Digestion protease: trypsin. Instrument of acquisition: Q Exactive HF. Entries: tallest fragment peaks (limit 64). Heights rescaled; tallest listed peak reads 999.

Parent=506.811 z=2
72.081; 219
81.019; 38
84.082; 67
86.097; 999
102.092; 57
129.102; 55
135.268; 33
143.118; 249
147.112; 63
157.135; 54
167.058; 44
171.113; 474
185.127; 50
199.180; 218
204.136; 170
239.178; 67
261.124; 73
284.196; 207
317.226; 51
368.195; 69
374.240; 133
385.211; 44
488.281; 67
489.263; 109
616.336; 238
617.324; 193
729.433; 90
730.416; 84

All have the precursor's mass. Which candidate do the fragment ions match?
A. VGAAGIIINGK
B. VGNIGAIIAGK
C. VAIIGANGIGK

C
The number of matched b and y ions is 2 for A, 2 for B and 8 for C.

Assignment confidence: 99%
Matched peaks: [(147.112, "y(1)"), (204.136, "y(2)"), (374.240, "y(4)"), (488.281, "y(5)"), (616.336, "y(7)"), (729.433, "y(8)"), (171.113, "b(2)"), (284.196, "b(3)"), (129.102, "y(1)-H2O"), (143.118, "a(2)"), (157.135, "internal AI-CO"), (185.127, "internal AI"), (72.081, "imm(V)"), (84.082, "imm(K-NH3)"), (86.097, "imm(L/I)")]